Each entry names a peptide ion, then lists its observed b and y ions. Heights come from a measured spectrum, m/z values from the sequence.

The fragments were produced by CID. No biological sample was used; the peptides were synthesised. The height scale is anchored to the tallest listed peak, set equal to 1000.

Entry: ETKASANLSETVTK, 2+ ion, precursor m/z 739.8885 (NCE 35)
[248.160, 100] [y2],
[347.229, 40] [y3],
[359.193, 40] [b3],
[430.230, 120] [b4],
[448.277, 180] [y4],
[517.262, 40] [b5],
[525.277, 40] [y10++],
[560.796, 10] [y11++],
[577.319, 90] [y5],
[588.299, 30] [b6],
[616.312, 50] [b12++],
[624.843, 640] [y12++],
[664.351, 310] [y6],
[666.836, 60] [b13++],
[675.367, 1000] [y13++],
[702.342, 20] [b7],
[777.435, 180] [y7],
[815.426, 40] [b8],
[891.478, 320] [y8],
[902.458, 20] [b9],
[962.515, 320] [y9],
[1031.500, 80] [b10],
[1049.547, 810] [y10],
[1120.584, 650] [y11],
[1132.548, 10] [b11],
[1231.616, 70] [b12],
[1248.679, 30] [y12],
[1332.664, 40] [b13]

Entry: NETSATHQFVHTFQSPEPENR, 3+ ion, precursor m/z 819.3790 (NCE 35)
[244.093, 65] [b2],
[258.132, 21] [y4++],
[289.162, 129] [y2],
[322.654, 21] [y5++],
[345.140, 43] [b3],
[371.162, 54] [b7++],
[414.696, 75] [y7++],
[418.204, 21] [y3],
[432.173, 43] [b4],
[478.725, 21] [y8++],
[503.210, 54] [b5],
[508.725, 32] [b9++],
[515.257, 495] [y4],
[552.259, 54] [y9++],
[558.259, 65] [b10++],
[602.783, 65] [y10++],
[604.257, 75] [b6],
[626.789, 161] [b11++],
[644.300, 86] [y5],
[671.313, 258] [y11++],
[677.313, 269] [b12++],
[720.847, 118] [y12++],
[741.353, 1000] [y6],
[750.847, 312] [b13++],
[794.381, 172] [y13++],
[828.385, 387] [y7],
[858.392, 409] [b15++],
[869.375, 97] [b8],
[906.919, 32] [b16++],
[926.940, 355] [y15++],
[956.443, 344] [y8],
[971.440, 355] [b17++],
[977.464, 323] [y16++],
[1012.982, 108] [y17++],
[1016.443, 86] [b9],
[1019.966, 43] [b18++],
[1056.498, 344] [y18++],
[1084.488, 194] [b19++],
[1103.512, 226] [y9],
[1107.022, 559] [y19++],
[1115.512, 290] [b10],
[1141.509, 54] [b20++],
[1171.543, 32] [y20++],
[1204.559, 258] [y10],
[1252.571, 54] [b11],
[1341.618, 54] [y11],
[1353.618, 32] [b12],
[1440.687, 21] [y12],
[1500.687, 21] [b13]

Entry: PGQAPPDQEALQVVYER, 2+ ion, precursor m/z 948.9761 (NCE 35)
[283.140, 30] [b3],
[354.177, 60] [b4],
[451.230, 20] [b5],
[467.225, 60] [y3],
[566.293, 50] [y4],
[663.310, 80] [b7],
[665.362, 40] [y5],
[723.865, 20] [y12++],
[772.391, 1000] [y13++],
[791.368, 20] [b8],
[793.420, 50] [y6],
[807.910, 40] [y14++],
[906.504, 50] [y7],
[920.411, 30] [b9],
[977.541, 50] [y8],
[991.448, 20] [b10],
[1104.532, 20] [b11],
[1106.584, 60] [y9],
[1232.591, 20] [b12],
[1234.643, 180] [y10],
[1331.659, 40] [b13],
[1349.670, 20] [y11],
[1430.727, 40] [b14],
[1446.722, 90] [y12],
[1543.775, 410] [y13],
[1614.812, 40] [y14],
[1722.833, 10] [b16]

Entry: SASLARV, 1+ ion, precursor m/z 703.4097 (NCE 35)
[246.108, 80] [b3],
[274.187, 30] [y2],
[345.224, 50] [y3],
[359.193, 80] [b4],
[430.230, 160] [b5],
[458.309, 100] [y4],
[545.341, 70] [y5],
[586.331, 1000] [b6],
[616.378, 40] [y6]

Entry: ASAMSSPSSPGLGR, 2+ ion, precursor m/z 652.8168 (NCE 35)
[230.114, 30] [b3],
[232.140, 50] [y2],
[361.154, 60] [b4],
[402.246, 50] [y4],
[429.227, 10] [y9++],
[448.186, 80] [b5],
[472.743, 20] [y10++],
[499.299, 400] [y5],
[535.218, 220] [b6],
[538.264, 100] [y11++],
[573.782, 80] [y12++],
[586.331, 80] [y6],
[617.298, 40] [y13++],
[632.271, 30] [b7],
[673.363, 40] [y7],
[719.303, 30] [b8],
[770.416, 1000] [y8],
[806.335, 140] [b9],
[857.448, 370] [y9],
[944.480, 330] [y10],
[1073.493, 80] [b12],
[1075.520, 40] [y11],
[1130.515, 20] [b13]

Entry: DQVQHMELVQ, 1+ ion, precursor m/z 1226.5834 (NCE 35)
[608.279, 50] [b5],
[739.319, 110] [b6],
[756.371, 50] [y6],
[868.362, 190] [b7],
[981.446, 440] [b8],
[983.498, 20] [y8],
[1080.514, 1000] [b9],
[1111.556, 40] [y9]

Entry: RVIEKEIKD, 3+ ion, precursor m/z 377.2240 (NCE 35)
[128.592, 370] [b2++],
[134.045, 160] [y1],
[256.177, 110] [b2],
[262.140, 100] [y2],
[313.703, 30] [b5++],
[316.684, 180] [y5++],
[369.261, 550] [b3],
[434.766, 220] [b7++],
[487.282, 50] [y8++],
[498.303, 1000] [b4],
[504.266, 200] [y4],
[626.398, 110] [b5],
[632.361, 50] [y5],
[755.441, 40] [b6],
[868.525, 70] [b7]

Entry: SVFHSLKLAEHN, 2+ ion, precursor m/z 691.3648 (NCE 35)
[270.120, 90] [y2],
[334.176, 10] [b3],
[336.179, 10] [b6++],
[356.193, 40] [y6++],
[399.162, 40] [y3],
[400.227, 20] [b7++],
[412.735, 50] [y7++],
[456.769, 20] [b8++],
[470.199, 110] [y4],
[471.235, 140] [b4],
[492.287, 30] [b9++],
[524.780, 220] [y9++],
[556.809, 30] [b10++],
[558.267, 180] [b5],
[583.283, 170] [y5],
[598.315, 530] [y10++],
[625.338, 1000] [b11++],
[647.849, 140] [y11++],
[671.351, 120] [b6],
[711.378, 100] [y6],
[799.446, 90] [b7],
[824.462, 140] [y7],
[911.495, 310] [y8],
[912.530, 190] [b8],
[983.567, 130] [b9],
[1048.553, 90] [y9],
[1112.610, 220] [b10],
[1195.622, 20] [y10],
[1249.669, 20] [b11]

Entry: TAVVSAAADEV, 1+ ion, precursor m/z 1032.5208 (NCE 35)
[433.193, 10] [y4],
[458.261, 20] [b5],
[504.230, 10] [y5],
[529.298, 60] [b6],
[575.267, 50] [y6],
[600.335, 120] [b7],
[662.299, 90] [y7],
[671.372, 180] [b8],
[761.368, 60] [y8],
[786.399, 360] [b9],
[860.436, 40] [y9],
[915.442, 1000] [b10]

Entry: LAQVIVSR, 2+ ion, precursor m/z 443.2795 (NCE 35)
[175.119, 130] [y1],
[185.128, 240] [b2],
[237.655, 20] [y4++],
[262.151, 410] [y2],
[287.190, 10] [y5++],
[313.187, 490] [b3],
[351.219, 1000] [y6++],
[361.219, 680] [y3],
[386.737, 100] [y7++],
[412.255, 830] [b4],
[474.303, 940] [y4],
[525.340, 360] [b5],
[573.372, 920] [y5],
[624.408, 180] [b6],
[701.430, 570] [y6],
[711.440, 60] [b7],
[772.468, 90] [y7]

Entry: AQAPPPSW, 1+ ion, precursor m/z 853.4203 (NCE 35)
[389.182, 20] [y3],
[486.235, 80] [y4],
[583.287, 1000] [y5],
[649.330, 50] [b7],
[654.325, 130] [y6]